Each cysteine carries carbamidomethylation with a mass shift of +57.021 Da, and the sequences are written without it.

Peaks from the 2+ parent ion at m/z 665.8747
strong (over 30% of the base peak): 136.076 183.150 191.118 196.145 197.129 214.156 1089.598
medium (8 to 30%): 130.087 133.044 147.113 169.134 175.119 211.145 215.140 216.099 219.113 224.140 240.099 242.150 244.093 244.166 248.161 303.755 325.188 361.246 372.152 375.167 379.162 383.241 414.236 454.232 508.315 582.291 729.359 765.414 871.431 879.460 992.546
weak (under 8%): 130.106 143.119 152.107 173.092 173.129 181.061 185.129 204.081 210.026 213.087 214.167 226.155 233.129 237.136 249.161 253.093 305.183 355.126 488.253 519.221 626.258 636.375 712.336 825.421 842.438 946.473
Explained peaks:
147.113  y1
248.161  y2
361.246  y3
508.315  y4
636.375  y5
765.414  y6
879.460  y7
992.546  y8
1089.598  y9
242.150  b2
130.087  y1-NH3
224.140  b2-H2O
214.156  a2
325.188  internal PLN
372.152  internal NEQ
454.232  internal PLNE
519.221  internal NEQF
582.291  internal PLNEQ
729.359  internal PLNEQF
Peptide matches:
#1 QIPLNEQFLTK (0.99)
Formula: C61H99N15O18 | Theoretical neutral mass: 1329.7293 Da | Explained intensity: 40% | Precursor neutral mass: 1329.735 Da | Order not shown by the fragments: Q1-I2

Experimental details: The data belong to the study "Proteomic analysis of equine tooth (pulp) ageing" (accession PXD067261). organism=Equus caballus. Label-free proteomics of horse cheek tooth dental pulp to characterise protein changes with ageing and dental disease. Teeth came from mature adult, old healthy and diseased (apical infection) horses, with old healthy teeth as age-matched controls for disease. Sample details: material: dental pulp of cheek tooth; extract: guanidine hydrochloride extract. Proteolysis was carried out with trypsin. What were the spectra measured on? Q Exactive HF.